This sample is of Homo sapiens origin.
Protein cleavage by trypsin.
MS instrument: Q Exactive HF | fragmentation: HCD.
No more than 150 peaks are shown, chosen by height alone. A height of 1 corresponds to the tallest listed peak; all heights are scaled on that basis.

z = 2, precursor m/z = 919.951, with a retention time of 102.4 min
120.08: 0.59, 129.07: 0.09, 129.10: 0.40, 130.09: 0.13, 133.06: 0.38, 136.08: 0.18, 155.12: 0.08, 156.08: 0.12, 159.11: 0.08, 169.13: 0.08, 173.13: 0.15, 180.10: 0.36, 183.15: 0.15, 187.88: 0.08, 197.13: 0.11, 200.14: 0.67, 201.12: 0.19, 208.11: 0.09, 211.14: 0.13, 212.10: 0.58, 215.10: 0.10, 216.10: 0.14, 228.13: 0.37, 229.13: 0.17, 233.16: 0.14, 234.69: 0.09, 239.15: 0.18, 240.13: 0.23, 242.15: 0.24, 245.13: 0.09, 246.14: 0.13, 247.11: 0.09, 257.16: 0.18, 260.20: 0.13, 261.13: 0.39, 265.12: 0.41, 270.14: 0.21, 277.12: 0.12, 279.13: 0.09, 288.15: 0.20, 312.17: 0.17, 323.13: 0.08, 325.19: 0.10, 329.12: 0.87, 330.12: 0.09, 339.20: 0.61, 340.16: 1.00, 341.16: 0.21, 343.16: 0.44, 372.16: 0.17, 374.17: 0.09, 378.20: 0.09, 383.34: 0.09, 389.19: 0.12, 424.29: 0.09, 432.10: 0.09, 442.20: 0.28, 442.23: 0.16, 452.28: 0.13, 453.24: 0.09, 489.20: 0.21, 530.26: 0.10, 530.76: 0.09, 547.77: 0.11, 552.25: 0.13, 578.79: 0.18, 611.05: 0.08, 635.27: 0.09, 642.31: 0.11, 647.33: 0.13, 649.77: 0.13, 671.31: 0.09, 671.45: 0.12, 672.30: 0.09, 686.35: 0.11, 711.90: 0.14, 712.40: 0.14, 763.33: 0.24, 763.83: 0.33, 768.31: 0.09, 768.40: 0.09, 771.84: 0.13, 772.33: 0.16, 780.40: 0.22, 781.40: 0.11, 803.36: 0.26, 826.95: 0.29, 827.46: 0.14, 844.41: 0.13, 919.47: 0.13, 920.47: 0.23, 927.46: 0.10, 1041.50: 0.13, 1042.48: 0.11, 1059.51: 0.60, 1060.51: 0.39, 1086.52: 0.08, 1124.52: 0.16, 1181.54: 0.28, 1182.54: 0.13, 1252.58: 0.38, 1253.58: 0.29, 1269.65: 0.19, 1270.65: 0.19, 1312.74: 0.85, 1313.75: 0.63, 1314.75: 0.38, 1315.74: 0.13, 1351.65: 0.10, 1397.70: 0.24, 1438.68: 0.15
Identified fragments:
120.08  F immonium
136.08  Y immonium
239.15  b2-H2O+
240.13  b2-NH3+
257.16  b2+
265.12  y2-CH4SO+
325.19  internal NPL
329.12  y2+
330.12  y2+ isotope
339.20  internal PLQ
374.17  internal PFE
378.20  y3-CH4SO+
389.19  internal QIM[+15.9949]
442.20  y3+
452.28  internal PLQI
453.24  internal NPLQ
489.20  internal PFED
530.26  b9++
530.76  b9++ isotope
552.25  y4-H2O+
578.79  b10++
780.40  y6+
781.40  y6+ isotope
844.41  b7+
927.46  b8-H2O+
1041.50  b9-H2O+
1042.48  b9-NH3+
1059.51  b9+
1060.51  b9+ isotope
1269.65  b11+
1270.65  b11+ isotope
1397.70  b12+
Candidate: KQPFEDVTNPLQIM[+15.9949]Y
Confidence in the match: 0.99
Elemental formula: C83H127N19O26S; Intensity explained: 31%; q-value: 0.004; Precursor neutral mass: 1837.887 Da; Order taken from the database: K1-Q2, P3-V7, T8-N9, M14-Y15